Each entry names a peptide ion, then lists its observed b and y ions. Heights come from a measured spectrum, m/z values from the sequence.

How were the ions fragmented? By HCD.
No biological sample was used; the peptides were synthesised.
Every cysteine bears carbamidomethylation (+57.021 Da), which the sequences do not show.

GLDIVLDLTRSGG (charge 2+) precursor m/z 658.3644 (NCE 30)
133.061 <20> "y(2)"
171.113 <190> "b(2)"
220.093 <50> "y(3)"
286.140 <729> "b(3)"
376.194 <120> "y(4)"
399.224 <300> "b(4)"
477.242 <200> "y(5)"
498.292 <190> "b(5)"
590.326 <270> "y(6)"
611.376 <20> "b(6)"
629.854 <20> "y(12)^2"
705.353 <579> "y(7)"
726.403 <20> "b(7)"
818.437 <999> "y(8)"
917.505 <699> "y(9)"
1030.589 <80> "y(10)"
1096.636 <80> "b(10)"
1145.616 <100> "y(11)"

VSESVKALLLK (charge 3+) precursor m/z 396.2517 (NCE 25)
147.113 <60> "y(1)"
187.108 <30> "b(2)"
260.197 <30> "y(2)"
373.281 <20> "y(3)"
436.302 <100> "y(8)^2"
486.365 <10> "y(4)"
500.824 <110> "y(9)^2"
544.340 <999> "y(10)^2"
557.402 <40> "y(5)"
685.497 <40> "y(6)"
784.565 <10> "y(7)"
871.598 <40> "y(8)"

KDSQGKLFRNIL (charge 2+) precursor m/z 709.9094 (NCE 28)
132.102 <30> "y(1)"
244.129 <180> "b(2)"
331.161 <80> "b(3)"
459.220 <40> "b(4)"
515.330 <140> "y(4)"
516.241 <70> "b(5)"
530.799 <80> "b(9)^2"
587.820 <180> "b(10)^2"
588.348 <749> "y(10)^2"
644.362 <999> "b(11)^2"
645.862 <519> "y(11)^2"
662.398 <240> "y(5)"
757.420 <70> "b(7)"
775.482 <320> "y(6)"
903.577 <50> "y(7)"
904.489 <140> "b(8)"
960.599 <370> "y(8)"
1088.657 <90> "y(9)"
1175.690 <190> "y(10)"
1290.716 <120> "y(11)"

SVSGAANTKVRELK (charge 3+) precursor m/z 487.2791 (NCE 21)
187.108 <180> "b(2)"
274.140 <20> "b(3)"
529.819 <10> "y(9)^2"
593.849 <70> "y(11)^2"
600.820 <20> "b(12)^2"
637.365 <999> "y(12)^2"

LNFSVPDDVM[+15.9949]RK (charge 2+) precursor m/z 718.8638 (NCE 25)
228.134 <235> "b(2)"
375.203 <118> "b(3)"
438.716 <59> "y(7)^2"
462.235 <88> "b(4)"
531.766 <29> "y(9)^2"
549.318 <59> "y(4)"
561.303 <88> "b(5)"
605.300 <206> "y(10)^2"
662.322 <88> "y(11)^2"
664.345 <59> "y(5)"
876.424 <999> "y(7)"
975.493 <88> "y(8)"
1062.525 <118> "y(9)"
1209.593 <59> "y(10)"